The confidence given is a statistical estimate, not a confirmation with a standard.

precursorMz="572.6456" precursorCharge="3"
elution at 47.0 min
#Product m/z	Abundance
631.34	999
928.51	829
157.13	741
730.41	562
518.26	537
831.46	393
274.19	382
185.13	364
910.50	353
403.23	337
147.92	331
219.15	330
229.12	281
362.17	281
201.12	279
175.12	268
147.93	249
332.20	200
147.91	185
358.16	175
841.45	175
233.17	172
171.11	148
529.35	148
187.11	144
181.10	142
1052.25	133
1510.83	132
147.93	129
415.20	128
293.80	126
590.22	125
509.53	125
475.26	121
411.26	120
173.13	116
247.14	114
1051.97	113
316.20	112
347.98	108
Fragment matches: y1 +R at 175.12 | y2 +V at 274.19 | y3 +E at 403.23 | y4 +D at 518.26 | y5 +I at 631.34 | y6 +V at 730.41 | y7 +T at 831.46 | y8 +P at 928.51 | b2 +AL at 185.13 | b3 +F at 332.20 | y8-H2O at 910.50 | a2 at 157.13 | internal TV-CO at 173.13 | internal TV at 201.12 | internal FV-CO at 219.15 | internal DL at 229.12 | internal FV at 247.14 | internal DLE at 358.16 | internal FVD at 362.17 | internal PTVI at 411.26 | internal LFVD at 475.26
Sequence: ALFVDLEPTVIDEVR (low); alternatively AIFVDLEPTVIDEVR (low); alternatively AVFLDLEPTVIDEVR (very low)
Measured neutral mass: 1714.915 Da

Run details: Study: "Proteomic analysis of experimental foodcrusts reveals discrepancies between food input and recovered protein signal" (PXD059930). Foodcrust extracted in 6 M GuHCl, reduced/alkylated (TCEP/CAA), SP3 bead clean-up, trypsin digestion, C18 ZipTip desalting; nanoLC C18 on Orbitrap Fusion, positive mode DDA top12, HCD. Proteolysis was carried out with trypsin. Precursors were fragmented using HCD; instrument: Orbitrap Fusion.